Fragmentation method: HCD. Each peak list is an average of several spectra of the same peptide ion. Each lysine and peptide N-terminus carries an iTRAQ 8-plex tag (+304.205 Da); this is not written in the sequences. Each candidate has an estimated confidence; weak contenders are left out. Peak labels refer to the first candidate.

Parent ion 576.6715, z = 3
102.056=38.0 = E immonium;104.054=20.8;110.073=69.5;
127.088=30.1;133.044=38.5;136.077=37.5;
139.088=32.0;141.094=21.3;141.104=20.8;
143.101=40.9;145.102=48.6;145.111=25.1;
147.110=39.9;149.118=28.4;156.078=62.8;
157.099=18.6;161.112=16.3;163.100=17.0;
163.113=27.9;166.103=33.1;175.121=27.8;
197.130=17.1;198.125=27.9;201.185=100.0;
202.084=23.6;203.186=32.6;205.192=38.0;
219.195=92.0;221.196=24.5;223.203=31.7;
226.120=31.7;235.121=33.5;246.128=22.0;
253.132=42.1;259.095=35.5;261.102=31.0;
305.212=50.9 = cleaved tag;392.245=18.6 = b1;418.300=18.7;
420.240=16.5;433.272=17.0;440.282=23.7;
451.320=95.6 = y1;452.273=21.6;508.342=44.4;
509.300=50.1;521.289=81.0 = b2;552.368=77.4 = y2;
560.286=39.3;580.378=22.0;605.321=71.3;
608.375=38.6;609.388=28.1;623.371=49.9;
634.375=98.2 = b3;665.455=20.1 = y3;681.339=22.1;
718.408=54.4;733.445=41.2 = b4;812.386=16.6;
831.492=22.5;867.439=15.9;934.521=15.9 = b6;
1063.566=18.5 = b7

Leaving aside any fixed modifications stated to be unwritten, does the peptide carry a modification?
None to report.

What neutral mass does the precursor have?
A neutral mass of 1726.993 Da follows from (m/z − 1.00728) × 3.

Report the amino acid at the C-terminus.
Lysine, K.

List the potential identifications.
1. SELVSNELTK (confidence 99%)

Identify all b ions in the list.
b1, b2, b3, b4, b6 and b7.